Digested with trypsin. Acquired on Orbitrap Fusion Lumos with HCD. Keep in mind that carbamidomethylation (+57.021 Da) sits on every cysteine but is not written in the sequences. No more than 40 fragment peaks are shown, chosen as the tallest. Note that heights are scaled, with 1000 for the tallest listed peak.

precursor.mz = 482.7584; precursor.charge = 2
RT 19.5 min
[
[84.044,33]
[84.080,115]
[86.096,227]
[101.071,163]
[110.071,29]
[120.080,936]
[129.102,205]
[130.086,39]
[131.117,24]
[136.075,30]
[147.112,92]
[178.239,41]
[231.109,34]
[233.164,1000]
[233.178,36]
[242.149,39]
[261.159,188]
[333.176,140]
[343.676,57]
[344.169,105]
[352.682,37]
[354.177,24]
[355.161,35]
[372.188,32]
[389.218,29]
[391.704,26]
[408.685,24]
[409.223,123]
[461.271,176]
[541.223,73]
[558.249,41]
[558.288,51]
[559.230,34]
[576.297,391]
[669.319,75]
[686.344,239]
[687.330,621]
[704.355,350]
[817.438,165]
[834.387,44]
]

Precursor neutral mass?
963.502 Da, the result of (m/z minus 1.00728) times 2.

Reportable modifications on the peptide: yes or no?
No.

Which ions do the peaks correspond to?
| m/z | ion |
|---|---|
| 84.044 | immonium E-H2O |
| 84.080 | immonium K-NH3 |
| 86.096 | immonium L/I |
| 101.071 | immonium Q |
| 120.080 | immonium F |
| 129.102 | y1-H2O+ |
| 130.086 | y1-NH3+ |
| 147.112 | y1+ |
| 233.164 | a2+ |
| 242.149 | int LQ |
| 261.159 | b2+ |
| 333.176 | y3+ |
| 343.676 | y6-H2O++ |
| 344.169 | y6-NH3++ |
| 352.682 | y6++ |
| 372.188 | b3-NH3+ |
| 389.218 | b3+ |
| 409.223 | y7++ |
| 461.271 | y4+ |
| 558.288 | y5-H2O+ |
| 576.297 | y5+ |
| 686.344 | y6-H2O+ |
| 687.330 | y6-NH3+ |
| 704.355 | y6+ |
| 817.438 | y7+ |

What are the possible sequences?
  FLQDKGEK (prob. 0.99)